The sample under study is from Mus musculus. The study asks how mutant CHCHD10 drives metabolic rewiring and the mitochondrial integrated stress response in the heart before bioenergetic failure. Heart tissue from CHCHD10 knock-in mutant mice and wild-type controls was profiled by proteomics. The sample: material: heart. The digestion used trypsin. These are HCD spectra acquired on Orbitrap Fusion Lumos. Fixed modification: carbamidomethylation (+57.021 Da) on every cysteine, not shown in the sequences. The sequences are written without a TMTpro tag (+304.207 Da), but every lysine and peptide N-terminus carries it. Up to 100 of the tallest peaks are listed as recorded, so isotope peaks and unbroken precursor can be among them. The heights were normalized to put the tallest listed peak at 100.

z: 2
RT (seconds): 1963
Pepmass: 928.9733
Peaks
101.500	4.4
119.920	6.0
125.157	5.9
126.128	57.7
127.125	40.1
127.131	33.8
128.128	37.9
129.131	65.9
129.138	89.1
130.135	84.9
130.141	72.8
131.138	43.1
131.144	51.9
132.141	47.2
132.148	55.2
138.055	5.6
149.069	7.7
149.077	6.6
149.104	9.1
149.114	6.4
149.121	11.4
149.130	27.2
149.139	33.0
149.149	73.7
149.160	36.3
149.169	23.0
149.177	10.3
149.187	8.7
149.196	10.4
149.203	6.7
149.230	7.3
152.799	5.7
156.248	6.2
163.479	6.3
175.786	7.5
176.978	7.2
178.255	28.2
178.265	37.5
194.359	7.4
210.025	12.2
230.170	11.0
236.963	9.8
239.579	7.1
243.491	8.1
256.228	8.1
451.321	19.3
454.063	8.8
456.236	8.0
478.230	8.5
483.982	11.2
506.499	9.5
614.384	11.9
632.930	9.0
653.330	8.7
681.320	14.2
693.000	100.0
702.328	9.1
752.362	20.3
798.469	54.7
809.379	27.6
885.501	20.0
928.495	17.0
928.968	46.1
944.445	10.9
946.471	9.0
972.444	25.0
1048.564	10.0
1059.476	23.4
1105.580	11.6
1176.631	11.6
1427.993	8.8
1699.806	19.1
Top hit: SCEAGYSPSYK
How sure: 99%
Competing matches: nothing close
PTMs: only the fixed ones
Backbone bonds with an ion: 8 of 10
Source protein: Cathepsin B (Ctsb, P10605)
Residues the ladder does not order: S1-C2, P8-S9
What each peak is: {"126.128": "tag reporter", "127.125": "tag reporter", "127.131": "tag reporter", "128.128": "tag reporter", "129.131": "tag reporter", "129.138": "tag reporter", "130.135": "tag reporter", "130.141": "tag reporter", "131.138": "tag reporter", "131.144": "tag reporter", "132.141": "tag reporter", "132.148": "tag reporter", "451.321": "y1", "614.384": "y2", "653.330": "y9^2", "681.320": "b3", "752.362": "b4", "798.469": "y4", "809.379": "b5", "885.501": "y5", "928.968": "prec^2", "944.445": "a6", "972.444": "b6", "1048.564": "y6", "1059.476": "b7", "1105.580": "y7", "1176.631": "y8"}